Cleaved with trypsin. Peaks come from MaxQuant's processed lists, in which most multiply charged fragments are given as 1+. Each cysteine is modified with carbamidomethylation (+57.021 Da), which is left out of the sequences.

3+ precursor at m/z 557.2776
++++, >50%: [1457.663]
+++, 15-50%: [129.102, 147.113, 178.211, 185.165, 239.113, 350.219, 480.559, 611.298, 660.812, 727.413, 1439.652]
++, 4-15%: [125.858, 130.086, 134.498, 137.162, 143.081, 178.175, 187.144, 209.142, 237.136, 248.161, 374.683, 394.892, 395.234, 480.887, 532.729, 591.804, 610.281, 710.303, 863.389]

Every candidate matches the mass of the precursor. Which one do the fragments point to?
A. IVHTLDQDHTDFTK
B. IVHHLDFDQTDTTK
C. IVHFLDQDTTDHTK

Pick A, IVHTLDQDHTDFTK. Matches (b and y ions) = 10 for A, 5 for B and 5 for C.

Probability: 99%
Peak annotations: 129.102: y1-H2O, 130.086: y1-NH3, 147.113: y1, 185.165: a2, 209.142: VH-CO internal, 237.136: VH internal, 239.113: HT internal, 248.161: y2, 350.219: b3, 374.683: y6^2, 395.234: y3, 610.281: y10^2, 611.298: y5, 660.812: y11^2, 863.389: y7, 1439.652: y12-H2O, 1457.663: y12